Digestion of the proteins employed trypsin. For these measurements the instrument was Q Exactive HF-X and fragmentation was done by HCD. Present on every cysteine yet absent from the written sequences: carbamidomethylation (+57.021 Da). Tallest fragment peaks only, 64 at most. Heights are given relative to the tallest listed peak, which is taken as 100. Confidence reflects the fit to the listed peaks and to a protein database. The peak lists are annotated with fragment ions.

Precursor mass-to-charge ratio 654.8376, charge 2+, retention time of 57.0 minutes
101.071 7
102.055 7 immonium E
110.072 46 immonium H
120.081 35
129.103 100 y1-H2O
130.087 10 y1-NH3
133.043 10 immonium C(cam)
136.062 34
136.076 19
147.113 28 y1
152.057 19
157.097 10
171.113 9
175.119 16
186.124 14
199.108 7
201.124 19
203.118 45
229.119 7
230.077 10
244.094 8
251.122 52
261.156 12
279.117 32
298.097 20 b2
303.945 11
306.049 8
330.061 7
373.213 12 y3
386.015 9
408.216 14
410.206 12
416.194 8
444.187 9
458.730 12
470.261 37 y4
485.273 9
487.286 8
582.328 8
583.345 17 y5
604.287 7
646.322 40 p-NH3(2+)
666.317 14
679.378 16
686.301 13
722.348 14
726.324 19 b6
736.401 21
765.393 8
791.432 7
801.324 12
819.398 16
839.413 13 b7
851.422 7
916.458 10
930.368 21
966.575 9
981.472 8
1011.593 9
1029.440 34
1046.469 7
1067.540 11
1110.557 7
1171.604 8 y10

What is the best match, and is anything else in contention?
HCVTLDLPPEK (confidence 99%)
Probable co-eluting peptide: QAGGFLGPPPPSGK/2 at m/z 655.35, with y5 485.273, y6 582.328, y7 679.378, y8 736.401